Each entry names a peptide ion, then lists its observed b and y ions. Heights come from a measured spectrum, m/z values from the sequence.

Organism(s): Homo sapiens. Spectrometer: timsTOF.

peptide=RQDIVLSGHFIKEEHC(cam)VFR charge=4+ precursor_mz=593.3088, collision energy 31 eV
322.187;142 "y2"
400.194;490 "b3"
421.256;503 "y3"
513.278;651 "b4"
552.766;548 "y8++"
581.286;632 "y4"
609.308;599 "y9++"
612.346;509 "b5"
682.843;380 "y10++"
725.430;509 "b6"
751.372;999 "y11++"
762.420;374 "b13++"
779.883;380 "y12++"
823.399;528 "y13++"
826.941;470 "b14++"
869.484;367 "b8"
879.941;277 "y14++"
895.471;935 "b15++"
976.431;168 "y7"
1104.526;58 "y8"
1217.609;142 "y9"

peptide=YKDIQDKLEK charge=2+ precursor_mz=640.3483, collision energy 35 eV
292.166;416 "b2"
407.193;647 "b3"
517.334;999 "y4"
632.361;320 "y5"
760.420;623 "y6"
763.362;607 "b6"
873.504;456 "y7"
891.457;312 "b7"
988.531;671 "y8"
1133.584;807 "b9"

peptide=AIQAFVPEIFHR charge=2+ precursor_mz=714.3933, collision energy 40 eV
313.187;999 "b3"
384.224;626 "b4"
531.293;759 "b5"
572.330;280 "y4"
798.426;639 "y6"
897.494;586 "y7"
1044.562;80 "y8"
1115.600;420 "y9"
1116.609;313 "b10"
1243.658;233 "y10"

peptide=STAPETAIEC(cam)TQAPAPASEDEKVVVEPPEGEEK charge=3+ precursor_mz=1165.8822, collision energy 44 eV
486.219;736 "b5"
587.267;568 "b6"
658.304;841 "b7"
688.315;526 "y6"
771.388;999 "b8"
785.368;862 "y7"
900.431;810 "b9"
914.410;557 "y8"
984.476;95 "y18++"
1013.479;326 "y9"
1060.462;284 "b10"
1068.521;210 "y20++"
1104.039;652 "y21++"
1112.547;389 "y10"
1192.550;736 "b23++"
1218.592;652 "y23++"
1242.084;799 "b24++"
1298.608;557 "y24++"
1360.605;673 "b13"
1455.190;242 "y27++"

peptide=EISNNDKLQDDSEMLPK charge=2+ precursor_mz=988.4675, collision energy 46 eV
244.166;964 "y2"
617.333;482 "y5"
673.279;850 "b6"
704.365;815 "y6"
801.374;999 "b7"
819.392;115 "y7"
914.458;586 "b8"
1175.561;620 "y10"

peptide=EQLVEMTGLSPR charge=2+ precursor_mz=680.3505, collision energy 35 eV
258.108;933 "b2"
359.204;749 "y3"
371.193;973 "b3"
470.261;526 "b4"
472.288;776 "y4"
529.309;999 "y5"
599.304;539 "b5"
630.357;631 "y6"
730.344;513 "b6"
761.397;697 "y7"
890.440;723 "y8"
989.508;486 "y9"
1102.593;959 "y10"

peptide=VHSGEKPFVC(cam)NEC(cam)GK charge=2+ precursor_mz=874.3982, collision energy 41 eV
510.231;597 "b5"
638.326;467 "b6"
767.281;500 "y6"
882.447;727 "b8"
1110.471;999 "y9"

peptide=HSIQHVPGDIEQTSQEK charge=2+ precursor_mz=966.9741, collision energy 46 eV
404.214;619 "y3"
466.241;547 "b4"
491.246;380 "y4"
592.294;404 "y5"
603.300;682 "b5"
702.368;999 "b6"
720.352;436 "y6"
971.469;317 "b9"
1213.596;190 "b11"
1231.580;500 "y11"
1330.649;270 "y12"

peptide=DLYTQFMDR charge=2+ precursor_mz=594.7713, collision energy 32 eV
392.182;479 "b3"
421.186;520 "y3"
568.255;999 "y4"
696.313;966 "y5"
768.356;966 "b6"
797.361;203 "y6"
960.424;650 "y7"